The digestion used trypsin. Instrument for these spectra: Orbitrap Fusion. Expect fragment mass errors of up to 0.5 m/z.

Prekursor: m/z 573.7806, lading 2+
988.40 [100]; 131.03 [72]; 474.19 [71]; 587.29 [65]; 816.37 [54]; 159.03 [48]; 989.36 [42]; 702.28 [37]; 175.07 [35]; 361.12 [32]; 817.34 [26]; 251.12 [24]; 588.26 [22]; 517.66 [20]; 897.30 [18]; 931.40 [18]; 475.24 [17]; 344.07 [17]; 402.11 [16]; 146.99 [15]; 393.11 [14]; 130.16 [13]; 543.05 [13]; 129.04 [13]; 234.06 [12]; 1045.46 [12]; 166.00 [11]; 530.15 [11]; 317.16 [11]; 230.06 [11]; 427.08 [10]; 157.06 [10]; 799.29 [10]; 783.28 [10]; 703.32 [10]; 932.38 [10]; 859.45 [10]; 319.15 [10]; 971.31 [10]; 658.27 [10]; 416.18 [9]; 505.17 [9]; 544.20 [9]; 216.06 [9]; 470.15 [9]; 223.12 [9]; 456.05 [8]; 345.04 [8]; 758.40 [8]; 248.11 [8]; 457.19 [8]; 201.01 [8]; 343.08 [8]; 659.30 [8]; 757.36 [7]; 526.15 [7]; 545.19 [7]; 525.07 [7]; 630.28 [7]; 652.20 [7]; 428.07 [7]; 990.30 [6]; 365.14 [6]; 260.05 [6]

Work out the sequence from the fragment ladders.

Since the precursor at m/z 573.7806 has charge 2+, its neutral mass is 1145.547 Da.

Here is the y series, read from the C-terminus and starting from water plus a proton (19.018):
y1 175.07: +156.05 = R
y2 361.12: +186.05 = W
y3 474.19: +113.07 = L/I
y4 587.29: +113.10 = L/I
y5 702.28: +114.99 = D
y6 816.37: +114.09 = N
y7 931.40: +115.03 = D
y8 988.40: +57.00 = G
MH+ minus the last y ion: 158.15 = a mass that would fit A + S, or G + T

So far the sequence reads {158.15}GDNDLLWR, with masses in place of the unread parts. I and L are not distinguished.

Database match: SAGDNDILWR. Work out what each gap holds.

SA accounts for the 158.15 gap (calc. 158.069).
Peptide mass: 1145.547 Da (calculated).

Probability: 99%
Interpreted peaks:
  988.40 y8
  131.03 a2
  474.19 y3
  587.29 y4
  816.37 y6
  989.36 y8 13C
  702.28 y5
  175.07 y1
  361.12 y2
  817.34 y6 13C
  588.26 y4 13C
  931.40 y7
  475.24 y3 13C
  344.07 y2-NH3
  543.05 b6-NH3
  530.15 y9^2
  427.08 b5-H2O
  157.06 y1-H2O
  799.29 y6-NH3
  703.32 y5 13C
  932.38 y7 13C
  216.06 b3
  343.08 y2-H2O